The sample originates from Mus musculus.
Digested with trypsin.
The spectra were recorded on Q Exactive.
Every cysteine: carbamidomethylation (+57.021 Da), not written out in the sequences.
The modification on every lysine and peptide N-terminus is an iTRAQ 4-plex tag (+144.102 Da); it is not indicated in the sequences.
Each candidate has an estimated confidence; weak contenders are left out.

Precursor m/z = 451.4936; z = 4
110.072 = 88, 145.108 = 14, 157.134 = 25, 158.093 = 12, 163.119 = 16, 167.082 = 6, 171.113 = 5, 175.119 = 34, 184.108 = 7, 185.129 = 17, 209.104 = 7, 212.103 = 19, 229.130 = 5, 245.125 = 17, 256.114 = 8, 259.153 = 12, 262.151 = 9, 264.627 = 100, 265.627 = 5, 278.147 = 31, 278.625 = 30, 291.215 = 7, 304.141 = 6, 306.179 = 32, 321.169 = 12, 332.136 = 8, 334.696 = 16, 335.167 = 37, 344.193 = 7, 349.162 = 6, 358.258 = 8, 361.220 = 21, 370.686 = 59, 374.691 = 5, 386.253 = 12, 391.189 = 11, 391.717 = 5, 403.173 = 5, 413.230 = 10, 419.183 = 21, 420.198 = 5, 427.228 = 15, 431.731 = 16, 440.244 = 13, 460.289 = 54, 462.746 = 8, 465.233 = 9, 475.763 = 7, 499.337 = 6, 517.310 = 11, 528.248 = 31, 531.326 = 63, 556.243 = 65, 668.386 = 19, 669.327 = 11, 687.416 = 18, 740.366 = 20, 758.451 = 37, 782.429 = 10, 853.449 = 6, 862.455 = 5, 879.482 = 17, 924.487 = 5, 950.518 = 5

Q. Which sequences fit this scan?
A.
  NCHLAIAPNHAVVSR, probability 99%

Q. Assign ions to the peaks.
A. 110.07 immonium H, 145.11 cleaved tag, 157.13 internal LA-CO, 158.09 y(1)-NH3, 171.11 internal AV, 175.12 y(1), 184.11 internal PN-CO, 185.13 internal LA, 209.10 internal HA, 212.10 internal PN, 245.13 y(2)-NH3, 259.15 b(1), 262.15 y(2), 278.63 b(3)^2, 334.70 y(6)^2, 335.17 b(4)^2, 344.19 y(3)-NH3, 349.16 internal PNH, 361.22 y(3), 370.69 b(5)^2, 391.19 a(2), 391.72 y(7)^2, 419.18 b(2), 420.20 internal APNH, 427.23 b(6)^2, 431.73 y(8)-NH3^2, 440.24 y(8)^2, 460.29 y(4), 462.75 b(7)^2, 475.76 y(9)^2, 528.25 a(3), 531.33 y(5), 556.24 b(3), 668.39 y(6), 669.33 b(4), 740.37 b(5), 782.43 y(7), 853.45 b(6), 862.46 y(8)-NH3, 879.48 y(8), 924.49 b(7), 950.52 y(9)

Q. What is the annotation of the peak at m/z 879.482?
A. m/z 879.482: y(8), the last 8 residues (PNHAVVSR), charge 1+.

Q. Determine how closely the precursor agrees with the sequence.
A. theoretical_mz=451.4946; error=-2.1 ppm.

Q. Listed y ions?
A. y1, y2, y3, y4, y5, y6, y7, y8 and y9.